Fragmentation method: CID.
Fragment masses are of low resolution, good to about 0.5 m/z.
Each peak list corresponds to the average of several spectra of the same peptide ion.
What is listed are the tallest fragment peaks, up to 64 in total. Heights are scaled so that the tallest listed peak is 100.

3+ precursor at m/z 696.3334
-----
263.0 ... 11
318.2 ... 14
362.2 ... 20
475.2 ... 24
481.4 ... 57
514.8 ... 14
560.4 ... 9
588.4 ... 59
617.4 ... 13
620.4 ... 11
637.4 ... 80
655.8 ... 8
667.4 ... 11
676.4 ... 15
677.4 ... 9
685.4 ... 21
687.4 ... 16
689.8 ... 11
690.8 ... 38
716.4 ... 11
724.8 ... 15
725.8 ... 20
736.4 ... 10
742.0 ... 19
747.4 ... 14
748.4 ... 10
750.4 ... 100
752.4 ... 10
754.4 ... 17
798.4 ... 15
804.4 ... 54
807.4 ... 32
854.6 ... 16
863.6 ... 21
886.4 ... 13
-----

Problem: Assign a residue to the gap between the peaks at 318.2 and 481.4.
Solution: With a residue mass of 163.1, tyrosine (Y) matches the gap of 163.2.

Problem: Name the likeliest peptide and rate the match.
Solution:
- DM[Oxidation]VILPEM[Oxidation]VGSM[Oxidation]VGVYNGK (confidence 99%)

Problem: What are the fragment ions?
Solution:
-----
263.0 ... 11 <b2>
318.2 ... 14 <y3>
362.2 ... 20 <b3>
475.2 ... 24 <b4>
481.4 ... 57 <y4>
514.8 ... 14 <?>
560.4 ... 9 <a5>
588.4 ... 59 <b5>
617.4 ... 13 <?>
620.4 ... 11 <y6-NH3>
637.4 ... 80 <y6>
655.8 ... 8 <?>
667.4 ... 11 <b6-H2O or b12-H2O^2>
676.4 ... 15 <b12^2>
677.4 ... 9 <?>
685.4 ... 21 <b6>
687.4 ... 16 <?>
689.8 ... 11 <?>
690.8 ... 38 <?>
716.4 ... 11 <?>
724.8 ... 15 <?>
725.8 ... 20 <b13^2>
736.4 ... 10 <y7>
742.0 ... 19 <?>
747.4 ... 14 <?>
748.4 ... 10 <?>
750.4 ... 100 <y14^2>
752.4 ... 10 <?>
754.4 ... 17 <b14^2>
798.4 ... 15 <?>
804.4 ... 54 <?>
807.4 ... 32 <?>
854.6 ... 16 <y16-H2O^2>
863.6 ... 21 <y16^2>
886.4 ... 13 <?>
-----

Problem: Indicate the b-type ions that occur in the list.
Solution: b2, b3, b4, b5, b6, b12, b13 and b14.

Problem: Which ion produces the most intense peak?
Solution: m/z 750.4 represents y14^2, namely the last 14 residues (PEMVGSMVGVYNGK), charge 2+.

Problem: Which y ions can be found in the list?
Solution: y3, y4, y6, y7, y14 and y16.

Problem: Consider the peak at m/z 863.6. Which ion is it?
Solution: At m/z 863.6 the ion is y16^2, which denotes the last 16 residues (ILPEMVGSMVGVYNGK), charge 2+.